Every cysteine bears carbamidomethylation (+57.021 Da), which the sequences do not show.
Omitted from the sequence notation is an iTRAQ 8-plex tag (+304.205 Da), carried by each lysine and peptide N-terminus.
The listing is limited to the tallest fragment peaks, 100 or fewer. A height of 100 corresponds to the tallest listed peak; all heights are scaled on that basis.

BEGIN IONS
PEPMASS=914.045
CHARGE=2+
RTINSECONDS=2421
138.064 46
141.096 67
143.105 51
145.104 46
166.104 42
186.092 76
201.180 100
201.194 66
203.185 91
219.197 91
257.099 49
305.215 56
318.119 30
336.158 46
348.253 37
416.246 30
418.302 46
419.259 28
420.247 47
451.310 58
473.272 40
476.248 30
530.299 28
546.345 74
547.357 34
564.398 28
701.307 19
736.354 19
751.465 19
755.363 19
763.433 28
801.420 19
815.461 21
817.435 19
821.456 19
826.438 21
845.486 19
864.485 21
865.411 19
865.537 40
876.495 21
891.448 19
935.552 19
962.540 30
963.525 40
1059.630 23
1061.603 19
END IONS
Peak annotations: 418.302: b1 | 451.310: y1 | 546.345: b2 | 564.398: y2 | 865.537: y5 | 962.540: b6 | 1061.603: b7
Best hit: IQTDTVVAMLK, near certain
Mods: only the fixed ones
Chemical formula: C67[13C]14H143N19[15N]2O23S
Monoisotopic mass: 1826.0797 Da
Intensity explained: 16%
Taxon: Rattus norvegicus
Precursor neutral mass: 1826.075 Da
Residues the ladder does not order: T3-V6, A8-M9

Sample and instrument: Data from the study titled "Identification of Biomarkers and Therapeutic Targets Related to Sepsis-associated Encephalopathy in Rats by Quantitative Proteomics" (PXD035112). The biological source of the sample is Rattus norvegicus. Recorded for this sample: strain: Sprague-Dawley; material: whole brain tissue; time: 24 h after surgery; mixed groups: cecal ligation and puncture sepsis and sham surgery. Digest: trypsin. Mass spectrometer: TripleTOF 5600.